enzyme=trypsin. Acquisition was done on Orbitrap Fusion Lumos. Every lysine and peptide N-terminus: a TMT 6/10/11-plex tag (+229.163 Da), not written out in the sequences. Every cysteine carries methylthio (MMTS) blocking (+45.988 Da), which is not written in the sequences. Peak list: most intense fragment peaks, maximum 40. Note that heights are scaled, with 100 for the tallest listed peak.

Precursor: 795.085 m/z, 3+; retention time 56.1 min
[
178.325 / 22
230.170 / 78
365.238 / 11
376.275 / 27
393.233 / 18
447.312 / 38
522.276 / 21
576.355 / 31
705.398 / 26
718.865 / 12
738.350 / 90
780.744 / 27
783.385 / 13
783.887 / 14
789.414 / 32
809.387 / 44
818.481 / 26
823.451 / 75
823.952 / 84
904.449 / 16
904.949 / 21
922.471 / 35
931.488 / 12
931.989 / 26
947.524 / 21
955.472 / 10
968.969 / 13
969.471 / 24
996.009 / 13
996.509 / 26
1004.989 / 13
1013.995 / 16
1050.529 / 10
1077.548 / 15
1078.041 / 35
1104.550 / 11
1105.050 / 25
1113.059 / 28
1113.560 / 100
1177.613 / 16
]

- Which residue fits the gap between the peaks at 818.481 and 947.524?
  Gap 129.043: glutamate (E), residue mass 129.043.

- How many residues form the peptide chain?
  16 residues long.

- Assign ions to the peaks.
  y1+ +K: 376.275
y2+ +A: 447.312
y3+ +E: 576.355
y4+ +E: 705.398
y5+ +L: 818.481
y6+ +E: 947.524
y8+ +TE: 1177.613
y12++: 823.451
y14++ +TD: 931.488
y15++ +E: 996.009
b1+ +Y: 393.233
b2+ +E: 522.276
b4+ +TD: 738.350
b5+ +A: 809.387
b6+ +I: 922.471
b7+ +Q: 1050.529
b10++ +RTE: 718.865
b11++ +E: 783.385
b13++ +LE: 904.449
b14++ +E: 968.969
a1+: 365.238
precursor-NH3+++: 789.414
tag ion: 230.170
b11++ isotope: 783.887
y12++ isotope: 823.952
b13++ isotope: 904.949
y14++ isotope: 931.989
b14++ isotope: 969.471
y15++ isotope: 996.509

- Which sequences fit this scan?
  YETDAIQRTEELEEAK
Probability: 0.99

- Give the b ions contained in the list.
  b1, b2, b4, b5, b6, b7, b10, b11, b13 and b14.

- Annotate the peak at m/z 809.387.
  m/z 809.387 represents b5+, namely the first 5 residues (YETDA), charge 1+.

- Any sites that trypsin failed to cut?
  Cleavage did not occur after R8; the total is 1.

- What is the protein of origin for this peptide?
  Myosin-2 (Myh2, G3UW82), residues 1382 to 1397; it is shared, with other genes numbering 7.